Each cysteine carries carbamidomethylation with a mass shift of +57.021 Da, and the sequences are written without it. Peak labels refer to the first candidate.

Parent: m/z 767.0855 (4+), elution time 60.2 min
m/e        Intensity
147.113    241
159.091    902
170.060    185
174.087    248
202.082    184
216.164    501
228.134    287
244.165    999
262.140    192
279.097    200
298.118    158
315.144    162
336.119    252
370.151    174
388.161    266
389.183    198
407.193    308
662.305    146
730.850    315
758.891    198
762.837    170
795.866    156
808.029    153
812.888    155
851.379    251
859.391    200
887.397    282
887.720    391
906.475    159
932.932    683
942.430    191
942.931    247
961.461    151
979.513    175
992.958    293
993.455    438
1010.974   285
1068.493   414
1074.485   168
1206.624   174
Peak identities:
147.113: y1+
812.888: y13++
942.430: y15++
992.958: y16++
662.305: y16+++
1074.485: y17++
202.082: b2+
388.161: b3+
370.151: b3-H2O+
174.087: a2+
159.091: immonium W
942.931: y15++ 13C
993.455: y16++ 13C
Match: NSWQEGDTYTCVVM(ox)HEALHN(deam)HYTQK - 45% or NSWQEGDTYTCVVM(ox)HEALHNHYTQ(deam)K - 30%
Too few site-determining ions to place the modification firmly.

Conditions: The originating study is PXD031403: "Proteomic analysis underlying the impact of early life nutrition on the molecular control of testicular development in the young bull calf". The specimen is from Bos taurus. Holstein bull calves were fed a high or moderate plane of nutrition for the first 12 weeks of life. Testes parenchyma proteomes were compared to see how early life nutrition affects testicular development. The sample: material: testes parenchyma. Protease: trypsin. MS instrument: Q Exactive | fragmentation: HCD.